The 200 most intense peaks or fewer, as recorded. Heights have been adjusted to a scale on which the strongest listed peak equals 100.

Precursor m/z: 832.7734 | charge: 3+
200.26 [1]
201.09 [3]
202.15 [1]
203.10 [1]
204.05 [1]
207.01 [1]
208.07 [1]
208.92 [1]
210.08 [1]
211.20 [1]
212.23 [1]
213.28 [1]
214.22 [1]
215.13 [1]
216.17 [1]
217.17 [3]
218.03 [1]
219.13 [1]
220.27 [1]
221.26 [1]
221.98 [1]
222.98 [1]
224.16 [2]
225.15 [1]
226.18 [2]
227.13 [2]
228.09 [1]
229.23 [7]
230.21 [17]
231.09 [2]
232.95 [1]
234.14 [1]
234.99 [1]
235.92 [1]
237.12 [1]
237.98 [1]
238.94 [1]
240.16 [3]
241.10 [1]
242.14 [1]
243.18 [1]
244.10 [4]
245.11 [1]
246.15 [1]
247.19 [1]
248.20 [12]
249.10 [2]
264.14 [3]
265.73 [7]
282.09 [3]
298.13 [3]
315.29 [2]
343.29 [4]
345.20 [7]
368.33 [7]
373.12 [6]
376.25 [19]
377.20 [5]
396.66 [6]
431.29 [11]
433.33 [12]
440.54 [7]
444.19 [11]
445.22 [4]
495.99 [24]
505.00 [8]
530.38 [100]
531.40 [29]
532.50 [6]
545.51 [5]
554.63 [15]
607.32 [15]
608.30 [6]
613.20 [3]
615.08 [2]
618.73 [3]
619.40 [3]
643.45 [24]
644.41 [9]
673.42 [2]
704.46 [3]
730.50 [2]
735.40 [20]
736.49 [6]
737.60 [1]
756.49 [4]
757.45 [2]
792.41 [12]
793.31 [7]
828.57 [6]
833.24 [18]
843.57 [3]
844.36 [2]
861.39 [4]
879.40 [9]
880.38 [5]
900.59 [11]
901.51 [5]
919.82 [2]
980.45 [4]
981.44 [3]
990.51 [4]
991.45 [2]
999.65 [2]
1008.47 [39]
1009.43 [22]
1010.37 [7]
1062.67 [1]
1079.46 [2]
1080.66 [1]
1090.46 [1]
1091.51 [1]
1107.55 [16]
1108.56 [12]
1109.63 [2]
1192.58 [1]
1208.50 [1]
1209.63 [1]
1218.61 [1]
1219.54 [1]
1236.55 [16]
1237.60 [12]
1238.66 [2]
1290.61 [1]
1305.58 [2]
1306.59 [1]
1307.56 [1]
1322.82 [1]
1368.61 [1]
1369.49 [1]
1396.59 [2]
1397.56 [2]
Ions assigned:
ion	m/z
y2++	217.17
y3++	265.73
b1	345.20
y1	376.25
y1 13C	377.20
y2	433.33
b2	444.19
b2 13C	445.22
y3	530.38
y3 13C	531.40
b3	607.32
b3 13C	608.30
y4	643.45
y4 13C	644.41
b4	735.40
b4 13C	736.49
y5	756.49
y5 13C	757.45
b5	792.41
b5 13C	793.31
y6	843.57
b6-H2O	861.39
b6	879.40
b6 13C	880.38
y7	900.59
y7 13C	901.51
a7	980.45
b7-H2O	990.51
y8	999.65
b7	1008.47
b7 13C	1009.43
b8	1107.55
b8 13C	1108.56
b9	1236.55
b9 13C	1237.60
b10	1396.59
b10 13C	1397.56
Proposed sequence: (tmt)-DVYQGSEVEC(cam)TVGSLLPGK(tmt) - secure
Modified residues: a TMT 6/10/11-plex tag on the N-terminus, carbamidomethylation on C10 and a TMT 6/10/11-plex tag on K19
Monoisotopic mass: 2495.2983 Da
Error: +0.0 ppm
Bond coverage: 18 of 18
Source protein: Fibronectin type-III domain-containing protein 3A (Fndc3a, Q8BX90)
Protein positions: 711-729
Organism: Mus musculus
Stretches of unproven order: none

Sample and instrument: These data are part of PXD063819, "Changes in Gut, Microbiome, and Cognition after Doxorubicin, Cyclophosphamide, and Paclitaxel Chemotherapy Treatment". The analysed material came from Mus musculus. Protease used: trypsin. Recorded on Orbitrap Eclipse. MS2 resolution: low (0.5 m/z tolerance).